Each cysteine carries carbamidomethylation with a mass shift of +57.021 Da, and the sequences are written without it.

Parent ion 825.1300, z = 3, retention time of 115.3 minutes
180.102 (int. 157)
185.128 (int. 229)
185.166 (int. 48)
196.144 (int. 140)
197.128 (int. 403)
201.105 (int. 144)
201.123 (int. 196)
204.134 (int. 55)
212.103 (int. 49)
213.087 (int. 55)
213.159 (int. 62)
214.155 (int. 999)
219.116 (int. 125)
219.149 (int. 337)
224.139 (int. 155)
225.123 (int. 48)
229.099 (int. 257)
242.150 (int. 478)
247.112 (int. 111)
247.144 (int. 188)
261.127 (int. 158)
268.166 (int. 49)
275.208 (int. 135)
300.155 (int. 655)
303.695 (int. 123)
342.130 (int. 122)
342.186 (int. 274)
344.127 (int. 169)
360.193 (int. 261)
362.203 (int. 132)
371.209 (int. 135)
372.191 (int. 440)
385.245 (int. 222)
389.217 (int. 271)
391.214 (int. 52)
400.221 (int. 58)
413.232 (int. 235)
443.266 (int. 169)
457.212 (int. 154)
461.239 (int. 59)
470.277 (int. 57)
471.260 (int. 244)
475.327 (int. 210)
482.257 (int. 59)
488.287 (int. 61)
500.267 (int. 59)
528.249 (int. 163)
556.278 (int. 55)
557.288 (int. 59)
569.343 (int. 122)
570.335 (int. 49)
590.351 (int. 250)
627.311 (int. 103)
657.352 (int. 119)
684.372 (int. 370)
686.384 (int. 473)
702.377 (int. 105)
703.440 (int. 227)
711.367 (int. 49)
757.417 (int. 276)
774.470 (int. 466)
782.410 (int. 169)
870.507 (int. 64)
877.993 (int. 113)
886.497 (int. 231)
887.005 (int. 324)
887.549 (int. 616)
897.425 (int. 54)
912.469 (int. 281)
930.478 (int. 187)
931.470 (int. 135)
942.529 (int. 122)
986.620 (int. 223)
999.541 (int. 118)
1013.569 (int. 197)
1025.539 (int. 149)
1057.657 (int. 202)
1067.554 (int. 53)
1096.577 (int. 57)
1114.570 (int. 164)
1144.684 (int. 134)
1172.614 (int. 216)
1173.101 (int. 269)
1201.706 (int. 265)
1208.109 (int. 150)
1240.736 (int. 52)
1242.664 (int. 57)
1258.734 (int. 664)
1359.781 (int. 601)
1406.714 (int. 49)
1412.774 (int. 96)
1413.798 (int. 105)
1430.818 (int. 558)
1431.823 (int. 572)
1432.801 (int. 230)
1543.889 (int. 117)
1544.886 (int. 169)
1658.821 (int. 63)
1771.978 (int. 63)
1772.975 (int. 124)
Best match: QIFVVDPMLATGGSAVLAIDSLKK (prob. 99%)
Bond coverage: 18 of 23 | Protein match: Uracil phosphoribosyltransferase (upp, Q8DST6) | Measured neutral mass: 2472.368 Da | Residues whose order the peaks leave open: Q1-I2, V5-D6, P7-M8, S21-L22
Matched peaks: 214.155 [a2]; 1258.734 [y13]; 887.549 [y8]; 1359.781 [y14]; 1431.823 [y15 iso1]; 1430.818 [y15]; 242.150 [b2]; 774.470 [y7]; 372.191 [b3-NH3]; 684.372 [b6-H2O]; 219.149 [FV-CO internal]; 887.005 [y18²⁺ iso1]; 912.469 [b8-H2O]; 342.186 [PML internal]; 389.217 [b3]; 1201.706 [y12]; 229.099 [PM internal]; 590.351 [y5]; 471.260 [b4-NH3]; 886.497 [y18²⁺]; 703.440 [y6]; 986.620 [y9]; 475.327 [y4]; 1057.657 [y10]; 201.123 [SL internal]; 247.144 [FV internal]; 930.478 [b8]; 782.410 [b7-NH3]; 1544.886 [y16 iso1]; 344.127 [DPM internal]; 224.139 [b2-H2O]; 457.212 [DPML internal]; 1025.539 [b9-H2O]; 201.105 [PM-CO internal]; 275.208 [y2]; 371.209 [b3-H2O]; 1144.684 [y11]; 1772.975 [y18 iso1]; 569.343 [b5-H2O]; 1543.889 [y16]; 877.993 [y18-NH3²⁺]; 1413.798 [y15-NH3]; 702.377 [b6]; 1771.978 [y18]; 213.159 [VL internal]; 488.287 [b4]; 461.239 [FVVD internal]; 1096.577 [b10-H2O]; 470.277 [b4-H2O]; 213.087 [DP internal]; 1240.736 [y13-H2O]; 570.335 [b5-NH3]; 185.166 [VL-CO internal]; 225.123 [b2-NH3]
Apparently also in the isolation window: LADIIM[Oxidation]VLAPDEIQKDIYKDEIAPNLSAGK, 4+, precursor 825.69. Ions: 185.128 [b2]; 204.134 [y2]; 300.155 [b3]; 362.203 [y4]; 686.384 [y7]; 757.417 [y8]; 870.507 [y9]; 999.541 [y10]; 1114.570 [y11]; 1242.664 [y12]

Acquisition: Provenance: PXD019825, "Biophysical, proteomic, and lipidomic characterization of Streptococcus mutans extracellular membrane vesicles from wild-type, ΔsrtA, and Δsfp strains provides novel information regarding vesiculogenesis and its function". Species: Streptococcus mutans serotype C. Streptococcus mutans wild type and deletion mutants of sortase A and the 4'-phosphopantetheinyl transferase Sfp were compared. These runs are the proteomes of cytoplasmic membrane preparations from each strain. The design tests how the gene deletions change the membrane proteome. Sample conditions: material: cytoplasmic membrane; medium: Terleckyj defined medium; genotype: sfp deletion. enzyme=trypsin. Spectra from Q Exactive HF.